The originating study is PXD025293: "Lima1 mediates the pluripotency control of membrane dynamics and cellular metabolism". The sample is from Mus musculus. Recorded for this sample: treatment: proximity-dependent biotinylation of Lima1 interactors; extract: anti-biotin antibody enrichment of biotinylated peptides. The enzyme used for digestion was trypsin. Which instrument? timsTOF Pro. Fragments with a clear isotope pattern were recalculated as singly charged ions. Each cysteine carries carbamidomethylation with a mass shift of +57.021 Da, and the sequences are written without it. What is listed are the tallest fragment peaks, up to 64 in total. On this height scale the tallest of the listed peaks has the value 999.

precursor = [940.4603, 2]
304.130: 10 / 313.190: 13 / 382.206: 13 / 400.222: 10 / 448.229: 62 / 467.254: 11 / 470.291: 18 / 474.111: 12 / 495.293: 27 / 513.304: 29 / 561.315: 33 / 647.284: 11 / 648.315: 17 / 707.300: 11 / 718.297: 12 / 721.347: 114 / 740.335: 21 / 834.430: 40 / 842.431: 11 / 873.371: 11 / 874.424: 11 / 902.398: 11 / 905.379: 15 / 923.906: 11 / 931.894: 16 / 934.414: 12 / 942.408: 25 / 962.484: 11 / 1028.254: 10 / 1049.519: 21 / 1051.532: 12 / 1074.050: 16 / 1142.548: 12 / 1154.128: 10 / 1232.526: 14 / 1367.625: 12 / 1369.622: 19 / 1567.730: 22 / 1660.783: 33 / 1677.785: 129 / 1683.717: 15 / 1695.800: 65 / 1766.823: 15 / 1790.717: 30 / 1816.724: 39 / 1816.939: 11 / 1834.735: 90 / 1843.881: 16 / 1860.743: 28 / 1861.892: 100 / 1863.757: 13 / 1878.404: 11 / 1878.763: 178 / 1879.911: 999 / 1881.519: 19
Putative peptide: LAQSLGNM[Oxidation]SQICICIR (secure, 99%)
Modifications: oxidation on M8; Molecular formula: C76H134N24O25S3; Calculated mass: 1878.9114 Da; Error: -2.9 ppm; Matched intensity: 65%; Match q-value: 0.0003; Protein's organism: Mus musculus; Measured neutral mass: 1878.906 Da; Residues whose order the peaks leave open: G6-M8, C14-R16
Labelled peaks: 1879.911 prec, 1677.785 y(14)-H2O, 721.347 y(5), 1695.800 y(14), 448.229 y(3), 834.430 y(6), 561.315 y(4), 513.304 b(5), 495.293 b(5)-H2O, 1567.730 y(13), 1049.519 y(8), 1766.823 y(15), 382.206 b(4)-H2O, 313.190 b(3), 1367.625 y(11), 1142.548 b(11)-NH3, 962.484 y(7), 647.284 y(10)-NH3^2+, 400.222 b(4)